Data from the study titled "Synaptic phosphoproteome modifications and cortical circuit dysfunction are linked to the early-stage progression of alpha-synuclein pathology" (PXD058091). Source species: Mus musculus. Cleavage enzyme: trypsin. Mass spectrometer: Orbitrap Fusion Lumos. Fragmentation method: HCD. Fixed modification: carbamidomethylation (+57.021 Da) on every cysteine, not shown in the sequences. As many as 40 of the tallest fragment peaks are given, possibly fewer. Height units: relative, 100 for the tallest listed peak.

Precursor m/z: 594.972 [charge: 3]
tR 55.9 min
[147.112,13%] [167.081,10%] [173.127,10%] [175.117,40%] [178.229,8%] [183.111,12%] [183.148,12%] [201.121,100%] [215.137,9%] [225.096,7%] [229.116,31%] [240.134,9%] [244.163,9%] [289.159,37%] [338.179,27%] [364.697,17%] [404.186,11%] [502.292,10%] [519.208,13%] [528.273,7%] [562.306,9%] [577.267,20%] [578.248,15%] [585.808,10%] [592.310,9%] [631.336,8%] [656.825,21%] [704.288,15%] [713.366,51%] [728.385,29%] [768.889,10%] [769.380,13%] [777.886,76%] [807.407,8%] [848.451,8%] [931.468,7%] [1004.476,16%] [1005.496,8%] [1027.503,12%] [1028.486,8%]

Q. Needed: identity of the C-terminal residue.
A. Residue: arginine (R).

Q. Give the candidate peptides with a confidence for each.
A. DLEIERPILGQN[+0.9840]DNR
ID confidence: almost certain
Runners-up: n/a

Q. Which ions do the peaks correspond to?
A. y1+ (175.117) | a2+ (201.121) | b2+ (229.116) | y2+ (289.159) | y3+ (404.186) | y4+ (519.208) | int. EIER (528.273) | y10++ (592.310) | y11++ (656.825) | y6+ (704.288) | y12++ (713.366) | y13-H2O++ (768.889) | y13-NH3++ (769.380) | y13++ (777.886) | y9+ (1027.503)

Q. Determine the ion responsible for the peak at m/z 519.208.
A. The peak at m/z 519.208 comes from y4+, that is, the last 4 residues (NDNR), charge 1+.

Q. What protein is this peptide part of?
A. Protein NDRG3 (Ndrg3, Q9QYF9), residues 234 to 248.

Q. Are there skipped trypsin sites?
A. Zero.